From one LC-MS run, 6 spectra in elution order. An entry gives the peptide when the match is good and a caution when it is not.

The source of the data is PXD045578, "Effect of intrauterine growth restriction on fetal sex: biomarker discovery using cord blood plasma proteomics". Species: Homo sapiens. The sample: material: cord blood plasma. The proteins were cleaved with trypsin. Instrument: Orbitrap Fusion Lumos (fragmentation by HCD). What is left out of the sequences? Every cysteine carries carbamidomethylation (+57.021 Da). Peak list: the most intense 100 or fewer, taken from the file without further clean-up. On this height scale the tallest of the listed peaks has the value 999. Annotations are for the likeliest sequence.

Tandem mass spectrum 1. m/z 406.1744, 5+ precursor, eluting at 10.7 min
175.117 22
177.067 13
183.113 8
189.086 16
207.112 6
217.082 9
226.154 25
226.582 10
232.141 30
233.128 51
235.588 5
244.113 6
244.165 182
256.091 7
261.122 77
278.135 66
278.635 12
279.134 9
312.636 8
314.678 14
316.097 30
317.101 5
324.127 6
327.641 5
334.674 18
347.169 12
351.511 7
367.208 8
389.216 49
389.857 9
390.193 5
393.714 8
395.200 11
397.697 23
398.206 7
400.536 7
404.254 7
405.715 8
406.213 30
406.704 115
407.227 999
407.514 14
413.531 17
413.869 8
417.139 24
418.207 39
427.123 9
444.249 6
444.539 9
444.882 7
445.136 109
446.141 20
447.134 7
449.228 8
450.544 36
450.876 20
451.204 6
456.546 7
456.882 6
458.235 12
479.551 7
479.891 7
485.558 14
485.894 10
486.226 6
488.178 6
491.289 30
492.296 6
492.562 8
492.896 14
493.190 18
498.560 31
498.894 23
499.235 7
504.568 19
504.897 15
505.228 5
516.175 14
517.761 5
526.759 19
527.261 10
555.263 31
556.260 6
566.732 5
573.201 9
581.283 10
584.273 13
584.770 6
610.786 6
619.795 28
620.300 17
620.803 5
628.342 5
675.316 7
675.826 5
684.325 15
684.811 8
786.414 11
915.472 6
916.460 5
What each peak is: y1 (175.117) | y3 (404.254) | y4 (491.289) | y5 (628.342) | y5(2+) (314.678) | y7 (786.414) | y7(2+) (393.714) | y8 (915.472) | y8(2+) (458.235) | y9(2+) (526.759) | y9(3+) (351.511) | y10(2+) (584.273) | y10(3+) (389.857) | y11(2+) (619.795) | y11(3+) (413.531) | y12(2+) (684.325) | y12(3+) (456.546) | y13(3+) (485.558) | y14(3+) (504.568) | b3 (316.097) | b4 (445.136) | b5 (516.175) | b6 (573.201) | y8-18(2+) (449.228) | y9-18(2+) (517.761) | y11-18(2+) (610.786) | y12-18(2+) (675.316) | b4-18 (427.123) | a4 (417.139) | a5 (488.178) | int(ADH) (324.127) | b3 13C (317.101) | y10(3+) 13C (390.193) | y11(3+) 13C (413.869) | b4 13C (446.141) | y12(3+) 13C (456.882) | y13(3+) 13C (485.894) | y13(3+) 13C2 (486.226) | y4 13C (492.296) | y9(2+) 13C (527.261) | y10(2+) 13C (584.770) | y11(2+) 13C (620.300) | y11(2+) 13C2 (620.803)
Candidates, best first: {"M(ox)AD(-h2o)EAGSEADHEGTHSTKR": "fair, 75%", "M(ox)ADE(-h2o)AGSEADHEGTHSTKR": "speculative, 10%"}
These differ only in where the modification sits.
Organism: Homo sapiens; Measured neutral mass: 2025.836 Da

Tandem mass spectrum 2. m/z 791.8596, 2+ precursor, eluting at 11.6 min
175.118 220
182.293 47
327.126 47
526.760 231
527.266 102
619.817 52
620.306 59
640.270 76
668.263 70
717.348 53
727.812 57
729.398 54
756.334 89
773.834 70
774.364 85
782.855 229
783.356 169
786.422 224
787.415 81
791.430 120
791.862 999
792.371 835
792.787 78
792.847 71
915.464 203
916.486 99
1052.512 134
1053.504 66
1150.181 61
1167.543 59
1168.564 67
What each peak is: y1 (175.118) | y6 (729.398) | y7 (786.422) | y8 (915.464) | y9 (1052.512) | y9(2+) (526.760) | y10 (1167.543) | y14(2+) (756.334) | b7 (668.263) | b4-18 (327.126) | a7 (640.270) | prec-18(2+) (782.855) | prec(2+) (791.862) | y9(2+) 13C (527.266) | prec-18(2+) 13C (783.356) | prec(2+) 13C (792.371)
Candidates, best first: {"AGSEADHEGTHSTKR": "firm, 99%"}
Calculated monoisotopic mass: 1581.7132 Da; Error: -5.4 ppm; Organism: Homo sapiens; Measured neutral mass: 1581.705 Da; Order not fixed by the main ion series: G2-A5, T10-K14

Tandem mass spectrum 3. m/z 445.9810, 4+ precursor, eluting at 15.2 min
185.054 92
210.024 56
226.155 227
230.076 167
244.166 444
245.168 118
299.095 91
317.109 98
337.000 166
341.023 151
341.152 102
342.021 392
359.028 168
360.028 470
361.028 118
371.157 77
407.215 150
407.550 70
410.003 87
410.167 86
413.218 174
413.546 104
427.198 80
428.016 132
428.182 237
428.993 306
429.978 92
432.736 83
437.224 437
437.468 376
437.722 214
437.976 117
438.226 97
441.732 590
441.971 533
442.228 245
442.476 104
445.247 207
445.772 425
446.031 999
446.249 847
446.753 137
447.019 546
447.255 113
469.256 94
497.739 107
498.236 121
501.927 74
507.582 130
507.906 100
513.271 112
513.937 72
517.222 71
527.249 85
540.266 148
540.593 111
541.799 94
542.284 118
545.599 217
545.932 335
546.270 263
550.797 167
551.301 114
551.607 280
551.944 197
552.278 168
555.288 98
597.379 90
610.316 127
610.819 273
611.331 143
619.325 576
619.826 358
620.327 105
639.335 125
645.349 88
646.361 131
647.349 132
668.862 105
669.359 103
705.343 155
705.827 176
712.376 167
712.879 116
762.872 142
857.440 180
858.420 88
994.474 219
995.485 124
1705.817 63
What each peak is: y2 (244.166) | y5 (597.379) | y8(2+) (550.797) | y9(2+) (619.325) | y9(3+) (413.218) | y10(2+) (668.862) | y11(2+) (712.376) | y12(3+) (513.271) | y13(3+) (551.607) | b11(2+) (705.343) | b13(3+) (545.599) | y2-18 (226.155) | y8-18(2+) (541.799) | y8-17(2+) (542.284) | y9-18(2+) (610.316) | y9-17(2+) (610.819) | b3-17 (341.152) | b4-18 (427.198) | b4-17 (428.182) | b5-17 (527.249) | prec-17(4+) (441.732) | int(DNS) (317.109) | y2 13C (245.168) | b13(3+) 13C (545.932) | b13(3+) 13C2 (546.270) | y8(2+) 13C (551.301) | y13(3+) 13C (551.944) | y13(3+) 13C2 (552.278) | y9(2+) 13C (619.826) | y9(2+) 13C2 (620.327) | y10(2+) 13C (669.359) | y11(2+) 13C (712.879)
Candidates, best first: {"KDNSVHW(diox)ERPQKPK": "good, 85%"}
Calculated monoisotopic mass: 1779.9016 Da; Error: -3.8 ppm; Organism: Homo sapiens; Measured neutral mass: 1779.895 Da; Order not fixed by the main ion series: W7-R9, P10-Q11

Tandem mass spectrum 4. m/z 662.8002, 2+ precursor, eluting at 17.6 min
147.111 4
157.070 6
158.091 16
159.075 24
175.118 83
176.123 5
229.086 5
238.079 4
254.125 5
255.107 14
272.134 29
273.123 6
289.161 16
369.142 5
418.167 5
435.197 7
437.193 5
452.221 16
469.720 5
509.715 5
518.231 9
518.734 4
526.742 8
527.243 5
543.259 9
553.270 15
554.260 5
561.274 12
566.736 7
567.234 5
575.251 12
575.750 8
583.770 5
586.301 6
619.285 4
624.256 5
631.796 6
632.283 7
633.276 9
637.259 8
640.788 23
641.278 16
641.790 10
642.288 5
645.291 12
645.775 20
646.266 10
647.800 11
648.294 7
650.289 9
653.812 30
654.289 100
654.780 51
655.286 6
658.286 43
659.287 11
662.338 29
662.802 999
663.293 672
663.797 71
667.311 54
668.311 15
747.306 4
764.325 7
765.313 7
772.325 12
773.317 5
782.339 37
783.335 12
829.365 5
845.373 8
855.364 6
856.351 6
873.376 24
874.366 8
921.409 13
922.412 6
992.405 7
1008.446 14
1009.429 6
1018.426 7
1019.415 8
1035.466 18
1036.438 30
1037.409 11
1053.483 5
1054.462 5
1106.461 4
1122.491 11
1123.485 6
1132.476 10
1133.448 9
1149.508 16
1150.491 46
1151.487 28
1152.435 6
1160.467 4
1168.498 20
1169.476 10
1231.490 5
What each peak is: y1 (175.118) | y2 (289.161) | y3 (452.221) | y4 (553.270) | y5 (667.311) | y6 (782.339) | y7(2+) (469.720) | y8(2+) (526.742) | y9(2+) (583.770) | y10(2+) (619.285) | b2 (159.075) | b3 (273.123) | b5 (543.259) | b5(2+) (272.134) | b6 (658.286) | b7 (772.325) | b8 (873.376) | b8(2+) (437.193) | b9 (1036.438) | b10 (1150.491) | y1-17 (158.091) | y3-17 (435.197) | y5-17 (650.289) | y6-18 (764.325) | y6-17 (765.313) | y7-17 (921.409) | y8-17 (1035.466) | y8-17(2+) (518.231) | y9-17 (1149.508) | y9-17(2+) (575.251) | b3-18 (255.107) | b8-18 (855.364) | b8-17 (856.351) | b9-18 (1018.426) | b9-17 (1019.415) | b9-18(2+) (509.715) | b10-18 (1132.476) | b10-17 (1133.448) | b10-18(2+) (566.736) | a9 (1008.446) | a10 (1122.491) | prec-17(2+) (654.289) | prec(2+) (662.802) | y1 13C (176.123) | y8-17(2+) 13C (518.734) | y8(2+) 13C (527.243) | b10-18(2+) 13C (567.234) | y9-17(2+) 13C (575.750) | b6 13C (659.287) | y5 13C (668.311) | y7-17 13C (922.412) | a10 13C (1123.485) | b10 13C (1151.487)
Candidates, best first: {"SANNRDNTYNR": "firm, 99%"}
Calculated monoisotopic mass: 1323.5916 Da; Error: -4.3 ppm; Organism: Homo sapiens; Measured neutral mass: 1323.586 Da; Order not fixed by the main ion series: none

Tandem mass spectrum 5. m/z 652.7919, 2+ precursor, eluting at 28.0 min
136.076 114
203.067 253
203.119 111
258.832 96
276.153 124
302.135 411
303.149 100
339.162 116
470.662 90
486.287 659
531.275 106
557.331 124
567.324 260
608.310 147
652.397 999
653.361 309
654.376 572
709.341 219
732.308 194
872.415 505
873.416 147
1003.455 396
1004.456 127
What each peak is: y4 (608.310) | y5 (709.341) | y6 (872.415) | y7 (1003.455) | b2 (203.067) | b3 (302.135) | immonium Y (136.076) | y6 13C (873.416) | y7 13C (1004.456)
Candidates, best first: {"SDVMYTDW(diox)KK": "tentative, 50%"}
Measured neutral mass: 1303.569 Da

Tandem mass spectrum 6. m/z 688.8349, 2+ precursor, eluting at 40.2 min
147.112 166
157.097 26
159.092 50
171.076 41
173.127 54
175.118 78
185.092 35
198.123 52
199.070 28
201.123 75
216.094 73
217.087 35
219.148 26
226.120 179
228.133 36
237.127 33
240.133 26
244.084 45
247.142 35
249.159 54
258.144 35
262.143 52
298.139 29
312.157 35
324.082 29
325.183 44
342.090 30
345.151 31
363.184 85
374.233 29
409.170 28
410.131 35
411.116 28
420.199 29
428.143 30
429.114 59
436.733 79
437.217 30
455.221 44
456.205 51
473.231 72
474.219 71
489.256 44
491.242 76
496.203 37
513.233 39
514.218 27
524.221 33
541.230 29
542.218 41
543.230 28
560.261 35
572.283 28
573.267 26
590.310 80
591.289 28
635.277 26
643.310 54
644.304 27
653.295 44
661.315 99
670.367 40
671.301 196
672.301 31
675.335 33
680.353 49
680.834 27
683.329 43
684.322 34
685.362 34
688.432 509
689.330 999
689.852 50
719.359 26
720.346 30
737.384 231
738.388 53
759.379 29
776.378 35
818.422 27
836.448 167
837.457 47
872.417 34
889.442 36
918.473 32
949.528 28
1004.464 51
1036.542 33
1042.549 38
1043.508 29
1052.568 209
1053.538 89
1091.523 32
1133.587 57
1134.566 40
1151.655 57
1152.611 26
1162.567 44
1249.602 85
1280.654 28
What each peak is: y1 (147.112) | y2 (262.143) | y3 (363.184) | y4 (491.242) | y5 (590.310) | y6 (737.384) | y7 (836.448) | y8 (949.528) | y9 (1036.542) | y10 (1133.587) | b4 (428.143) | b5 (541.230) | y4-18 (473.231) | y4-17 (474.219) | y6-18 (719.359) | y6-17 (720.346) | y7-18 (818.422) | b3-17 (324.082) | b4-18 (410.131) | b4-17 (411.116) | a2 (216.094) | int(D(-h2o)SL) (298.139) | y6 13C (738.388) | y7 13C (837.457)
Candidates, best first: {"NED(-h2o)SLVFVQTDK": "tentative, 60%", "NEDS(-h2o)LVFVQTDK": "speculative, 20%", "NE(-h2o)DSLVFVQTDK": "speculative, 10%"}
These differ only in where the modification sits.
Organism: Homo sapiens; Measured neutral mass: 1375.655 Da